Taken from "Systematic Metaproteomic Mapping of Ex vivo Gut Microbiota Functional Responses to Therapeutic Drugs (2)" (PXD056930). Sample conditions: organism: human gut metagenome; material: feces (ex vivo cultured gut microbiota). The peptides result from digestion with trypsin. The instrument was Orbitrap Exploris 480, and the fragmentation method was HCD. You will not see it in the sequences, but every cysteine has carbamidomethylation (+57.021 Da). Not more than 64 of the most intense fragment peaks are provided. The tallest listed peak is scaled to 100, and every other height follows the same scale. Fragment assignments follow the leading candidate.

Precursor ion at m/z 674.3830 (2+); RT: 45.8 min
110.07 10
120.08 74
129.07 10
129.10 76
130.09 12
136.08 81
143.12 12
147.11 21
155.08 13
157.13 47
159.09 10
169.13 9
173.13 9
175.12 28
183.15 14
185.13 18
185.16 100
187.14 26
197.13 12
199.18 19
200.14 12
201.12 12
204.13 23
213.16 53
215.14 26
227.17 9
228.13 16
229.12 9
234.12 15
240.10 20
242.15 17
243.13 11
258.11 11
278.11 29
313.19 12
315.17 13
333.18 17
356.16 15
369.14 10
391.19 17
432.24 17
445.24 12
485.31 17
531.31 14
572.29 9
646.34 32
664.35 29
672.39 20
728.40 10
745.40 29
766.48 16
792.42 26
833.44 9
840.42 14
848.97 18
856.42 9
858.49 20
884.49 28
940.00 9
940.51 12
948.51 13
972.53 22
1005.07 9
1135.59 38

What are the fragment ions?
m/z 147.11: y(1)
m/z 204.13: y(2)
m/z 333.18: y(3)
m/z 432.24: y(4)
m/z 531.31: y(5)
m/z 646.34: y(6)
m/z 745.40: y(7)
m/z 858.49: y(8)
m/z 972.53: y(9)
m/z 1135.59: y(10)
m/z 213.16: b(2)
m/z 129.10: y(1)-18
m/z 130.09: y(1)-17
m/z 315.17: y(3)-18
m/z 185.16: a(2)
m/z 391.19: internal YNL
m/z 136.08: imm Y

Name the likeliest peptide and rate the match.
  IVYNLVDVVEGK, 99%